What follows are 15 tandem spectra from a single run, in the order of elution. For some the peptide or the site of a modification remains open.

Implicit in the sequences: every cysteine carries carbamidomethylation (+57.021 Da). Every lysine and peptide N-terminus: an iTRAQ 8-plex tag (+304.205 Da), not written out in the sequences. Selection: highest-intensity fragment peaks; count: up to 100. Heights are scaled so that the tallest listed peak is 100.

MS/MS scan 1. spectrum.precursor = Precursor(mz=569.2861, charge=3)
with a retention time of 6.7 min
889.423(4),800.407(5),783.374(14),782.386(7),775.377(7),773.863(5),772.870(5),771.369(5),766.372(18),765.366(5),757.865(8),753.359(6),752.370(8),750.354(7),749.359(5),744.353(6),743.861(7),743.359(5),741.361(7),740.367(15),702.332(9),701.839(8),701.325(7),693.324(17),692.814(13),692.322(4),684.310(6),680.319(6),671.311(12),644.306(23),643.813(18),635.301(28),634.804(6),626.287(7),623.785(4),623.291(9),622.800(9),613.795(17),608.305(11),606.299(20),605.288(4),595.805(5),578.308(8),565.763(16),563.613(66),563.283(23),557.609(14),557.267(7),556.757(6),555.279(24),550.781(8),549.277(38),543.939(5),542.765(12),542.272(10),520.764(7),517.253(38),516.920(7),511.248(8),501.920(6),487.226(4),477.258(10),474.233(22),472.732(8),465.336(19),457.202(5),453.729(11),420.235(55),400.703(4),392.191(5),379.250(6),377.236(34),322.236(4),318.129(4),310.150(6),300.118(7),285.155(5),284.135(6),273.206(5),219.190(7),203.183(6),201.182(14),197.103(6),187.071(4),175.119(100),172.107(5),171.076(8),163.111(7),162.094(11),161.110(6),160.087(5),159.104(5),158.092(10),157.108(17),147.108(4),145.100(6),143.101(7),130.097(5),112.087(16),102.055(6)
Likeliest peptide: DGESGRP(ox)GRP(ox)GER - 0.70
Peaks accounted for: y1 175.119 | y4 474.233 | y7 800.407 | y7^2+ 400.703 | y10^2+ 550.781 | y12^2+ 643.813 | b1 420.235 | b2 477.258 | b3 606.299 | b4 693.324 | b5 750.354 | b6^2+ 453.729 | b11^2+ 701.839 | b12^2+ 766.372 | y1-18 157.108 | y1-17 158.092 | y4-17 457.202 | y7-18 782.386 | y7-17 783.374 | y7-17^2+ 392.191 | y10-17^2+ 542.272 | y12-18^2+ 634.804 | y12-17^2+ 635.301 | b6-17 889.423 | b9-17^2+ 608.305 | b12-17^2+ 757.865 | a3 578.308 | parent-18^3+ 563.283 | parent-17^3+ 563.613 | P(ox)G internal 171.076 | GE internal 187.071 | P(ox)GE internal 300.118 | P(ox)GRP(ox)GE internal 626.287 | imm(E) 102.055 | imm(R-17) 112.087

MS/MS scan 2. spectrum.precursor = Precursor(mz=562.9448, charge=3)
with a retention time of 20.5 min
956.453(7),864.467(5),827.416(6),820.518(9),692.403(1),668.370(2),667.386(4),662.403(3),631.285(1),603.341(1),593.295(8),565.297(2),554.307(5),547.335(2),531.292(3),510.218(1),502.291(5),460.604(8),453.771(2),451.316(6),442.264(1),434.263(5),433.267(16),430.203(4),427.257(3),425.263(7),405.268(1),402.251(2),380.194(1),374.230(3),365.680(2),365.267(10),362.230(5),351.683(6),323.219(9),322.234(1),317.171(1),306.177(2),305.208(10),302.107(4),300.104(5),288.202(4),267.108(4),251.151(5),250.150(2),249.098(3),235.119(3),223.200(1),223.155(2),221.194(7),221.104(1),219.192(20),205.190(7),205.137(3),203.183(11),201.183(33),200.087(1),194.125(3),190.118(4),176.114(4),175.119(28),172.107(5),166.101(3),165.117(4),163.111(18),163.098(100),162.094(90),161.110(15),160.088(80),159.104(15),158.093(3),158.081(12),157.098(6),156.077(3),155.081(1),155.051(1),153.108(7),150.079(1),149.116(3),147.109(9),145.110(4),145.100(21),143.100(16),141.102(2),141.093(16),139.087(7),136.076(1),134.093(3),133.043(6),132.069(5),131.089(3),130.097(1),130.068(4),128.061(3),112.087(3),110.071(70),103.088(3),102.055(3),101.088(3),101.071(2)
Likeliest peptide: QCHECIEHIR via the M+1 peak - 0.98
Modifications: only the fixed ones | Bond coverage: 9 of 9 | Taxon: Homo sapiens
Peaks accounted for: y1 175.119 | y2 288.202 | y3 425.263 | y4 554.307 | y5 667.386 | y6 827.416 | y7 956.453 | b1 433.267 | b2 593.295 | b3^2+ 365.680 | b4^2+ 430.203 | b5^2+ 510.218 | b7^2+ 631.285 | y1-17 158.093 | a1 405.268 | a2 565.297 | imm(Q) 101.071 | imm(E) 102.055 | imm(H) 110.071 | imm(R-17) 112.087 | imm(C(cam)) 133.043

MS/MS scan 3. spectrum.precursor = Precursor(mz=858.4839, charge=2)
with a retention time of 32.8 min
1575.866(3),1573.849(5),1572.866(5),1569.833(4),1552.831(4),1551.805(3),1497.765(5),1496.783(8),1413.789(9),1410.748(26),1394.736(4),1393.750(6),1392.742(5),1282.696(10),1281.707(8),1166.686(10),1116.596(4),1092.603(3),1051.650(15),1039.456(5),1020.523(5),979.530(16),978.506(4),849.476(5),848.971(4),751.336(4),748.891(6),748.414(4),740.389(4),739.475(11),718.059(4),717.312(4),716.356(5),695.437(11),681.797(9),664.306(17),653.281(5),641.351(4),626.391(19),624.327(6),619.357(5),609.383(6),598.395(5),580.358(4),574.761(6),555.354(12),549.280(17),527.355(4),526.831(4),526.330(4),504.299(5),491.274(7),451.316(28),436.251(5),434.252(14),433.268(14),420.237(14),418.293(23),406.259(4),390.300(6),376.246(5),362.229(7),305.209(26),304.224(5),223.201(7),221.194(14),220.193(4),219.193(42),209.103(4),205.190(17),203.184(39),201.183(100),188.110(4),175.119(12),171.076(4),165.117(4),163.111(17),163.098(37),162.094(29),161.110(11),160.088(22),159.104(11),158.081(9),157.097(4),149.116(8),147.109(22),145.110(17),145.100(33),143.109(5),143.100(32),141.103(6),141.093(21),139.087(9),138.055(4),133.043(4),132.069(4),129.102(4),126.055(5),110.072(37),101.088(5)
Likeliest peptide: EDDSIRPFK via the M+1 peak - 0.85
Modifications: only the fixed ones | Bond coverage: 6 of 8 | Taxon: Homo sapiens
Peaks accounted for: y1 451.316 | y3 695.437 | y6 1051.650 | y6^2+ 526.330 | y7 1166.686 | y8 1281.707 | y8^2+ 641.351 | b1 434.252 | b2 549.280 | b3 664.306 | b4 751.336 | b6 1020.523 | a1 406.259 | parent-18^2+ 848.971 | intact tag 305.209 | y6^2+ iso1 526.831 | parent-18^2+ iso1 849.476

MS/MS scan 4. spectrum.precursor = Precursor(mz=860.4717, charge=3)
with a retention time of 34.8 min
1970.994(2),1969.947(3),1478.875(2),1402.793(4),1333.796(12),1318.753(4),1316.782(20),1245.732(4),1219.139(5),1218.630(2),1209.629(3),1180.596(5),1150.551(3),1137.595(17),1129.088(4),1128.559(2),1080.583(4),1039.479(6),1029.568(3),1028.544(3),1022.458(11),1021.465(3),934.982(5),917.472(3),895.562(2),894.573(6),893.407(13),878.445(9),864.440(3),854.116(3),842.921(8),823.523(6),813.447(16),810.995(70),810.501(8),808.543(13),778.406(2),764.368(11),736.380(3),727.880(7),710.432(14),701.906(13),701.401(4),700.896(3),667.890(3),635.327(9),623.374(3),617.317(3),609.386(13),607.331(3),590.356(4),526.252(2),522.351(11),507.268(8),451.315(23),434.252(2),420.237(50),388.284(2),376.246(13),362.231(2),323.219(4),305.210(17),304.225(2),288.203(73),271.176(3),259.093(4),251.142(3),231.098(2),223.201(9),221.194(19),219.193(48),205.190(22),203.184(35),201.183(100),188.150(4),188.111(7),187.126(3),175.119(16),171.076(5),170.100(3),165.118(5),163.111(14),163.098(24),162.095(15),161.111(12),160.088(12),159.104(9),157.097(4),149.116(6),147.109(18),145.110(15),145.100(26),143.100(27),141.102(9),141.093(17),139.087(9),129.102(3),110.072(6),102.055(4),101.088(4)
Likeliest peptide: DSQEEEKTEALTSAK via the M+1 peak - 0.99
Modifications: only the fixed ones | Bond coverage: 14 of 14
Peaks accounted for: y1 451.315 | y2 522.351 | y3 609.386 | y4 710.432 | y5 823.523 | b1 420.237 | b2 507.268 | b3 635.327 | b4 764.368 | b5 893.407 | b6 1022.458 | b7^2+ 727.880 | b8^2+ 778.406 | b9^2+ 842.921 | b10^2+ 878.445 | b11^2+ 934.982 | b3-18 617.317 | a3 607.331 | imm(E) 102.055 | intact tag 305.210

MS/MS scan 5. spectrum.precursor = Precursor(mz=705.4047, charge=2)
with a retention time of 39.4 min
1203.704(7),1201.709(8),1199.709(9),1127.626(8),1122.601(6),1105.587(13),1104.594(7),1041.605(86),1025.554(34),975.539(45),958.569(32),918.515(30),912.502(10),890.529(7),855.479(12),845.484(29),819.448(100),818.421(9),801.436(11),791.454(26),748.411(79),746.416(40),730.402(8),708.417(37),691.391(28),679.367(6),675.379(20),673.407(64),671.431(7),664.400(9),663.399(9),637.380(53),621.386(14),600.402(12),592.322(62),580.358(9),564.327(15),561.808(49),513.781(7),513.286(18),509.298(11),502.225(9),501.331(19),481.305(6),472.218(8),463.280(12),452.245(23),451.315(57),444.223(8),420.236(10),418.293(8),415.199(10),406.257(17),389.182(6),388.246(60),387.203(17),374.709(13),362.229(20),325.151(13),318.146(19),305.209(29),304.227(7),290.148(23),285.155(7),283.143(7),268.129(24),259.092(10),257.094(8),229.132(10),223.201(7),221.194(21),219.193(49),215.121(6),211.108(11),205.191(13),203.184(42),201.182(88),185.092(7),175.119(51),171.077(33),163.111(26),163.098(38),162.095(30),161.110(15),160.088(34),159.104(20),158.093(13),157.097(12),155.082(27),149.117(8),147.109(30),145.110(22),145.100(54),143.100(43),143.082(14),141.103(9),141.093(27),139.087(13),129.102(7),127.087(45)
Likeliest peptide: M(ox)LVAGATSIAR - 0.75
Peaks accounted for: y1 175.119 | y7 675.379 | y8 746.416 | y9 845.484 | y10 958.569 | b1 452.245 | b3 664.400 | y1-17 158.093 | y2-17 229.132 | b2-64 501.331 | b3-64 600.402 | parent-64^2+ 673.407

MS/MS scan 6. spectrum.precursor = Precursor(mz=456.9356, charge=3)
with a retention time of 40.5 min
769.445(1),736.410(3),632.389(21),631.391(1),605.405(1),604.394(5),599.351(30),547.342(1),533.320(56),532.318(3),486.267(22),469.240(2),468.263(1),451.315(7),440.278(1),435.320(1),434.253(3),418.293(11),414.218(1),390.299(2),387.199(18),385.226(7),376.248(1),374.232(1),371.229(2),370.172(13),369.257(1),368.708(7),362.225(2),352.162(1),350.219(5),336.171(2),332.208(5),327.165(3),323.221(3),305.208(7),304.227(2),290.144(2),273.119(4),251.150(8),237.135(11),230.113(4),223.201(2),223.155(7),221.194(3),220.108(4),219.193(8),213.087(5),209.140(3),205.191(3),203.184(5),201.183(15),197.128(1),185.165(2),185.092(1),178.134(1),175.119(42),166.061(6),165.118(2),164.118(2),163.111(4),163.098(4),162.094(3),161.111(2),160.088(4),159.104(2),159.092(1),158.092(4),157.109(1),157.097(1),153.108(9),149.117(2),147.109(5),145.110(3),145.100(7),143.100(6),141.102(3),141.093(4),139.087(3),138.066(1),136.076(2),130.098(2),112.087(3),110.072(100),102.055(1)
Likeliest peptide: IDVHLVPDR via the M+1 peak - 0.99
Modifications: only the fixed ones | Bond coverage: 8 of 8 | Taxon: Homo sapiens
Peaks accounted for: y1 175.119 | y2 290.144 | y3 387.199 | y4 486.267 | y5 599.351 | y6 736.410 | y6^2+ 368.708 | b1 418.293 | b2 533.320 | b3 632.389 | b4 769.445 | b4^2+ 385.226 | y1-18 157.109 | y1-17 158.092 | y2-17 273.119 | y3-17 370.172 | y4-18 468.263 | y4-17 469.240 | a1 390.299 | a3 604.394 | PD-28 internal 185.092 | VP internal 197.128 | VH-28 internal 209.140 | PD internal 213.087 | HL-28 internal 223.155 | VH internal 237.135 | HL internal 251.150 | VHL internal 350.219 | DVH internal 352.162 | imm(H) 110.072 | imm(R-17) 112.087

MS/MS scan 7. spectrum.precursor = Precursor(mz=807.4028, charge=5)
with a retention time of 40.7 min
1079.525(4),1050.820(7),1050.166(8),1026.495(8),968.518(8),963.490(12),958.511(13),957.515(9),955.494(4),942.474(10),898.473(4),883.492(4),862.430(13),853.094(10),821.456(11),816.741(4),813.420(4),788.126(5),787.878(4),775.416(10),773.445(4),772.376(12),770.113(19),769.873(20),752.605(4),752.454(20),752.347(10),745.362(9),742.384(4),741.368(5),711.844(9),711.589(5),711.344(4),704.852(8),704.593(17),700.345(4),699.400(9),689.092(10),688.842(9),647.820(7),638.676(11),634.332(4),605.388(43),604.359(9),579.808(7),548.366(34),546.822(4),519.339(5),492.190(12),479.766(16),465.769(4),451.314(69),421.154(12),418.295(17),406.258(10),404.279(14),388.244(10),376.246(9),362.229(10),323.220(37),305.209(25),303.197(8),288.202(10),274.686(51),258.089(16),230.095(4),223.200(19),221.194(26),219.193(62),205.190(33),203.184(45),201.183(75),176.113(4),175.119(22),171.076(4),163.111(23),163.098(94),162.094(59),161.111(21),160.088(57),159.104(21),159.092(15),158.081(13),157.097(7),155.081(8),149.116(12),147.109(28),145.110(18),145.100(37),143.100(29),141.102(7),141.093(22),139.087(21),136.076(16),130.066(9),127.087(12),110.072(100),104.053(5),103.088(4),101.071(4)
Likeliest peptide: TLTSGGHAEHEGKPYCNHPCYAAMFGPK via the M+3 peak - 0.75; TLTSGGHAEHEGKPYCN(deam)HPCYAAMFGPK via the M+2 peak - 0.20
Taxon: Homo sapiens
Peaks accounted for (best match): y1 451.314 | y2 548.366 | y2^2+ 274.686 | y3 605.388 | y3^2+ 303.197 | y4 752.454 | y5 883.492 | b1 406.258 | b2 519.339 | b6 821.456 | b7 958.511 | b7^2+ 479.766 | b9^2+ 579.808 | b12^2+ 741.368 | b13^2+ 957.515 | b13^3+ 638.676 | b17^3+ 816.741 | b18^3+ 862.430 | PYC internal 421.154 | PCYA internal 492.190 | imm(M) 104.053 | imm(H) 110.072 | imm(Y) 136.076 | intact tag 305.209

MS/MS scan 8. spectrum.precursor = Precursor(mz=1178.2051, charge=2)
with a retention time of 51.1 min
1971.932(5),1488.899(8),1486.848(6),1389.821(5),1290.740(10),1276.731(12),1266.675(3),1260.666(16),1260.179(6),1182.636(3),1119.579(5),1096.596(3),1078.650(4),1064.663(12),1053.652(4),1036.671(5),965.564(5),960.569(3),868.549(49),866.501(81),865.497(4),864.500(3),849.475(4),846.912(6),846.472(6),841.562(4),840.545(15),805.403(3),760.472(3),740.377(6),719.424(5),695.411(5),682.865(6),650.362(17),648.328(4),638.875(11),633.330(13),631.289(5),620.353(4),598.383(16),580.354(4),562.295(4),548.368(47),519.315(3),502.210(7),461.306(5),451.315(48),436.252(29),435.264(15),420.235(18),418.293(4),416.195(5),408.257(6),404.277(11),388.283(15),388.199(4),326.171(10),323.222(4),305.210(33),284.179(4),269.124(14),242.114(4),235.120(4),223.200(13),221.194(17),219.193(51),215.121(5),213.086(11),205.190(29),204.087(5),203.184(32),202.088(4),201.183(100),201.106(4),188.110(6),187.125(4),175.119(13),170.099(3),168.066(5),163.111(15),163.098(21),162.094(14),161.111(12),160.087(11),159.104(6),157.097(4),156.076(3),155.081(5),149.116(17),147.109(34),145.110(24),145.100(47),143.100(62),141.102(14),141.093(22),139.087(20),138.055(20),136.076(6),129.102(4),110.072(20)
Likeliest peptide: MKPVPDLVPGNFK via the M+1 peak - 0.99
Modifications: only the fixed ones | Bond coverage: 8 of 12 | Taxon: Homo sapiens
Peaks accounted for: y1 451.315 | y2 598.383 | y5 866.501 | y6 965.564 | y7 1078.650 | y9 1290.740 | y11 1486.848 | b1 436.252 | b2 868.549 | b4 1064.663 | b6 1276.731 | b6^2+ 638.875 | b7 1389.821 | b7^2+ 695.411 | b8 1488.899 | y5-17 849.475 | a1 408.257 | a2 840.545 | a4 1036.671 | PGN internal 269.124 | PDL internal 326.171 | intact tag 305.210

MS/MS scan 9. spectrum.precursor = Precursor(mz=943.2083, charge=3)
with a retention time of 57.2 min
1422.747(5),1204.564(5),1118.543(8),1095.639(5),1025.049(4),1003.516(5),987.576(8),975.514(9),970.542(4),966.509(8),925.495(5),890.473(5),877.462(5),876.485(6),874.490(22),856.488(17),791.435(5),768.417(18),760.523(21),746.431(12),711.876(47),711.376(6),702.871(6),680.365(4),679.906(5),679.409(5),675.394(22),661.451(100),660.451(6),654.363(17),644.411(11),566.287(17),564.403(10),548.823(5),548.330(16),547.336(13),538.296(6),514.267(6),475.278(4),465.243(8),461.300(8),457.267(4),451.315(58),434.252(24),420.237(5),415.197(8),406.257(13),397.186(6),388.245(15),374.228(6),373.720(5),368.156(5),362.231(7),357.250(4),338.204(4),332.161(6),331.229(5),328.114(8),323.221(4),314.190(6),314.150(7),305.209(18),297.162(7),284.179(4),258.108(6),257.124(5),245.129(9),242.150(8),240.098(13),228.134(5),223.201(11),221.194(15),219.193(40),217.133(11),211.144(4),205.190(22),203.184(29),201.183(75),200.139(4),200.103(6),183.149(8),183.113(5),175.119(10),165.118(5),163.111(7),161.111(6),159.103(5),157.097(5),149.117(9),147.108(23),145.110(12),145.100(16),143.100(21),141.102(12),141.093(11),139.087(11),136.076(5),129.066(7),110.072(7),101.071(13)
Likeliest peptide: TCPKPDDLPFSTVVPLK via the M+1 peak - 0.99
Modifications: only the fixed ones | Bond coverage: 11 of 16 | Taxon: Homo sapiens
Peaks accounted for: y1 451.315 | y2 564.403 | y3 661.451 | y3^2+ 331.229 | y4 760.523 | b1 406.257 | b2 566.287 | b4 1095.639 | b4^2+ 548.330 | b6^2+ 654.363 | b7 1422.747 | b7^2+ 711.876 | b8^2+ 768.417 | b10^2+ 890.473 | b7-18^2+ 702.871 | b12-18^2+ 975.514 | b13-18^2+ 1025.049 | a2 538.296 | PFS-18 internal 314.150 | PDD internal 328.114 | PFS internal 332.161 | PKPDDL internal 970.542 | intact tag 305.209

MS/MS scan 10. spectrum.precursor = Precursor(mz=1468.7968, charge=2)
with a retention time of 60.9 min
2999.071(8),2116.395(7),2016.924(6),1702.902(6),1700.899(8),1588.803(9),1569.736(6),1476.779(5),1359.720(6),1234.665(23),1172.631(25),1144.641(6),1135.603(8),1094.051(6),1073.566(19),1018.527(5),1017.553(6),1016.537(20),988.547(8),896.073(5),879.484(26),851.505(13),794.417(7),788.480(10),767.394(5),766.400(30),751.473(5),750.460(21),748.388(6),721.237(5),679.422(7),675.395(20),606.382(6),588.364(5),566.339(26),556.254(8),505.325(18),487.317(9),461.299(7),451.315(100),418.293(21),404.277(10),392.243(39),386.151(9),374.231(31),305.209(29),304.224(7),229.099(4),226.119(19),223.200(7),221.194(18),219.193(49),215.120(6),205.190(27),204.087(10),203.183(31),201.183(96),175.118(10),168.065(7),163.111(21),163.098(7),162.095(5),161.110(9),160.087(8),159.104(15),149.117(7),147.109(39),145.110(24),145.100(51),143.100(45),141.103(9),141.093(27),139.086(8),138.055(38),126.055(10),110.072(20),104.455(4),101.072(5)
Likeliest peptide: SITCIHGVWTQLPQCVAIDK via the M+2 peak - 0.98
Modifications: only the fixed ones | Bond coverage: 13 of 19 | Taxon: Homo sapiens
Peaks accounted for: y1 451.315 | y2 566.339 | y3 679.422 | y4 750.460 | y8 1234.665 | b1 392.243 | b2 505.325 | b4 766.400 | b5 879.484 | b6 1016.537 | b7 1073.566 | b8 1172.631 | b11^2+ 794.417 | b12 1700.899 | b2-18 487.317 | b3-18 588.364 | b4-18 748.388 | a6 988.547 | a8 1144.641 | PQCVA internal 556.254 | imm(Q) 101.072 | imm(H) 110.072 | intact tag 305.209

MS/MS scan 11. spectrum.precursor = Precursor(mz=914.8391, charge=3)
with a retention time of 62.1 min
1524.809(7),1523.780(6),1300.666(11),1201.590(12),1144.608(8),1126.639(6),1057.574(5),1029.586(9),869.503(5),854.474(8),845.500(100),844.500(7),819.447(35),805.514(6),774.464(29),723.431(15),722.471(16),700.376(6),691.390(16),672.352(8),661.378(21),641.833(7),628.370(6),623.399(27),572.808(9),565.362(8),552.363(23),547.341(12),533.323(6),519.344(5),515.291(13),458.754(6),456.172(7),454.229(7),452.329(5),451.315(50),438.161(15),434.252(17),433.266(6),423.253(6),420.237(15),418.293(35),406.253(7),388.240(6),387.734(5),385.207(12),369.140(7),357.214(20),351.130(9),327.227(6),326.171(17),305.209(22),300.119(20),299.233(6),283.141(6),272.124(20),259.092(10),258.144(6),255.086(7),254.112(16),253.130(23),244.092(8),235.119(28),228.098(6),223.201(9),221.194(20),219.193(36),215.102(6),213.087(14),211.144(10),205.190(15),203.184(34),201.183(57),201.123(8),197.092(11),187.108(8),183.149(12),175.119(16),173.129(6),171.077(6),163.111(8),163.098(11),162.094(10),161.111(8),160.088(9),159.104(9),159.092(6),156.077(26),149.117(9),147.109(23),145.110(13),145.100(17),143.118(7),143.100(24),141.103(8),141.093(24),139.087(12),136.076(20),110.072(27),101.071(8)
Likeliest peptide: EINLAPDSSSVVVSGLM(ox)VATK via the M+1 peak - 0.99
Modifications: oxidation on M17 | Bond coverage: 13 of 20 | Taxon: Homo sapiens
Peaks accounted for: y1 451.315 | y2 552.363 | y3 623.399 | y4 722.471 | y5 869.503 | y8 1126.639 | b1 434.252 | b2 547.341 | b3 661.378 | b4 774.464 | b5 845.500 | b7 1057.574 | b8 1144.608 | b10-18 1300.666 | a2 519.344 | a7 1029.586 | SGL internal 258.144 | PDS internal 300.119 | VSGL internal 357.214 | intact tag 305.209

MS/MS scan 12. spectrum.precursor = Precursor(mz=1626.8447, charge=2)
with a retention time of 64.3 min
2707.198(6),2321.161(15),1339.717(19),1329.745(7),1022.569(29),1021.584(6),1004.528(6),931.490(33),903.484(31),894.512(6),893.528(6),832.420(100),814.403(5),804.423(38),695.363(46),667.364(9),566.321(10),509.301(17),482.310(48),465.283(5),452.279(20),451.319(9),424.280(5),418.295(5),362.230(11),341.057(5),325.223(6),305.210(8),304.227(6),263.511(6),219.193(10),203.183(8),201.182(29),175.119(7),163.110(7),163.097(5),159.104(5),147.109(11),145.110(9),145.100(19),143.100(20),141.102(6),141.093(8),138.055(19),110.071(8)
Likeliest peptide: FGGEHVPN(deam)SPFQVTALAGDQPSVQPPLR via the M+2 peak - 0.25; FGGEHVPNSPFQVTALAGDQPSVQPPLR via the M+3 peak - 0.20; FGGEHVPNSPFQVTALAGDQPSVQ(deam)PPLR via the M+2 peak - 0.20; FGGEHVPNSPFQVTALAGDQ(deam)PSVQPPLR via the M+2 peak - 0.15
Taxon: Homo sapiens
Peaks accounted for (best match): y1 175.119 | y4 482.310 | y8 893.528 | y9 1021.584 | b1 452.279 | b2 509.301 | b3 566.321 | b4 695.363 | b5 832.420 | b6 931.490 | y4-17 465.283 | b5-18 814.403 | a1 424.280 | a5 804.423 | imm(H) 110.071 | intact tag 305.210

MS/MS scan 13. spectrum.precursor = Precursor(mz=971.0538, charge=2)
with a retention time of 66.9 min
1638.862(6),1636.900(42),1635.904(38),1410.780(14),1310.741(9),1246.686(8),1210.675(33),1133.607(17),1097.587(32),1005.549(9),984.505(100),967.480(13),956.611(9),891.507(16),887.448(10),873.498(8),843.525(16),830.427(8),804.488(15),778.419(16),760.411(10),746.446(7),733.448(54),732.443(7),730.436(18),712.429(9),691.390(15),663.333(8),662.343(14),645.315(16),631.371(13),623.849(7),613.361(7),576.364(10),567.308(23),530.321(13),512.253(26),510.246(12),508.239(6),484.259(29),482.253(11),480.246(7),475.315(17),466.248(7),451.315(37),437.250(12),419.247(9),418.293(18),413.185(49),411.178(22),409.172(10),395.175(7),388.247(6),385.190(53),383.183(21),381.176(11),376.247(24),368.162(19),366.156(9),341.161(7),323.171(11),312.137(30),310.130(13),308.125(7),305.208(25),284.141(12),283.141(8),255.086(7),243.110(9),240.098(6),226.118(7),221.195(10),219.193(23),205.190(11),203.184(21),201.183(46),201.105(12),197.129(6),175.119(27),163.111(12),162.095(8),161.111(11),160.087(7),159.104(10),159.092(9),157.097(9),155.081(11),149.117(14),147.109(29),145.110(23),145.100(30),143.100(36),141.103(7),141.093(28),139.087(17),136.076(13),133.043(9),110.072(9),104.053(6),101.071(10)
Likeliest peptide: PQTVILPGPAPWGFR via the M+1 peak - 0.99
Modifications: only the fixed ones | Bond coverage: 9 of 14 | Taxon: Homo sapiens
Peaks accounted for: y1 175.119 | y5 662.343 | y7 830.427 | y8 887.448 | y9 984.505 | y10 1097.587 | y11 1210.675 | y13 1410.780 | b2 530.321 | b3 631.371 | b4 730.436 | b5 843.525 | b6 956.611 | y5-17 645.315 | y9-17 967.480 | b3-18 613.361 | b4-18 712.429 | GPA internal 226.118 | PGPA internal 323.171 | PWG internal 341.161 | imm(Q) 101.071 | imm(W) 159.092

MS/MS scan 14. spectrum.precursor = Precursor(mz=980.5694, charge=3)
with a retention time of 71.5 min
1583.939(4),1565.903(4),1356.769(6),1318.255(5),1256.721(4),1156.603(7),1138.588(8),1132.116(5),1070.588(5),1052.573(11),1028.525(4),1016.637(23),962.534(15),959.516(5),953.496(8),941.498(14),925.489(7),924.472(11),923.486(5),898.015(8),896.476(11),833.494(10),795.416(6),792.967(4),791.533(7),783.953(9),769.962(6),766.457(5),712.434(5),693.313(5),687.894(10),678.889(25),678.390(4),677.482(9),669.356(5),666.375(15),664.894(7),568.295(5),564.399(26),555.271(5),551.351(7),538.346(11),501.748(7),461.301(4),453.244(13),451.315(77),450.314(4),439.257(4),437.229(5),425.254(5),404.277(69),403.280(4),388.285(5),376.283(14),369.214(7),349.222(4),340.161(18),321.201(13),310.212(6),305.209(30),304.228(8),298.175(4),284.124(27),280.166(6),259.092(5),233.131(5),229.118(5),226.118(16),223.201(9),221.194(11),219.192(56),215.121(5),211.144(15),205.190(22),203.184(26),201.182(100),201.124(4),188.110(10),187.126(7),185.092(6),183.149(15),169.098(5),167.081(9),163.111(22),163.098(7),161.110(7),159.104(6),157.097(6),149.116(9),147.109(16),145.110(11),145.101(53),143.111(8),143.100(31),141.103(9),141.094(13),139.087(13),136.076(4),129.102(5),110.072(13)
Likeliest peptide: VFDE(-h2o)FKPLVEEPQNLIK - 0.60
Peaks accounted for: y1 451.315 | y2 564.399 | y3 677.482 | y4 791.533 | y6 1016.637 | y11 1583.939 | b1 404.277 | b2 551.351 | b3 666.375 | b5 924.472 | b6 1356.769 | b6^2+ 678.889 | b8^2+ 783.953 | b9^2+ 833.494 | b10^2+ 898.015 | b11^2+ 962.534 | b14^2+ 1132.116 | y8-18 1256.721 | y9-18^2+ 678.390 | y11-18 1565.903 | a1 376.283 | a5 896.476 | PLV internal 310.212 | PQN internal 340.161 | PLVE internal 439.257 | PQNL internal 453.244 | PLVEE internal 568.295 | intact tag 305.209

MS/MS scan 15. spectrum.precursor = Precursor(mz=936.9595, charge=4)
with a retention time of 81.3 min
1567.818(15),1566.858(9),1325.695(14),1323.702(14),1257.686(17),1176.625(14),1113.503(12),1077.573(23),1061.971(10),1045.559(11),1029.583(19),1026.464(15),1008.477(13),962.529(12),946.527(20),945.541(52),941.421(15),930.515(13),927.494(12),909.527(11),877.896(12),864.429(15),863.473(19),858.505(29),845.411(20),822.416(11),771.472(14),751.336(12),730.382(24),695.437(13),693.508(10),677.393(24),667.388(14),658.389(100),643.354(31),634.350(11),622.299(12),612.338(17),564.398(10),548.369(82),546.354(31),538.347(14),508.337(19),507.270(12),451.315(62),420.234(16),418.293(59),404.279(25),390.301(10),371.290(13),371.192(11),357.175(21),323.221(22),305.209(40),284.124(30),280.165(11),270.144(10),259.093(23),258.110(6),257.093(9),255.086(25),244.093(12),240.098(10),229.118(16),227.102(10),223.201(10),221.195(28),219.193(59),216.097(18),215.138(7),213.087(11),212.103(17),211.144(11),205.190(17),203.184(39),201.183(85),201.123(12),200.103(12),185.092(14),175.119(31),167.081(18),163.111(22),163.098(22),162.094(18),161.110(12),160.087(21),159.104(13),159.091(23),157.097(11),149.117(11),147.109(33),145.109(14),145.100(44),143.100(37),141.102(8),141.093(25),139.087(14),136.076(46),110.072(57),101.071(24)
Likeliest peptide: SDDELLDDFFHDQSTATSQAGTLSSIPTALTR via the M+1 peak - 0.90
Modifications: only the fixed ones | Bond coverage: 10 of 31 | Taxon: Homo sapiens
Peaks accounted for: y1 175.119 | y6 658.389 | y7 771.472 | y8 858.505 | y9 945.541 | b2 507.270 | b3 622.299 | b4 751.336 | b5 864.429 | b13^2+ 941.421 | b15-18^2+ 1026.464 | b16-18^2+ 1061.971 | imm(Q) 101.071 | imm(H) 110.072

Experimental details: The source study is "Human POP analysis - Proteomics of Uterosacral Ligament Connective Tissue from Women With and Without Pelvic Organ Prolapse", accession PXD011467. Species: Homo sapiens. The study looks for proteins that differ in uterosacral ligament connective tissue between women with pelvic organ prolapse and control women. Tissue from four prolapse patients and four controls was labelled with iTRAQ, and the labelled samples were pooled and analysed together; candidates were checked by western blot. The digesting enzyme was trypsin. Recorded on Q Exactive.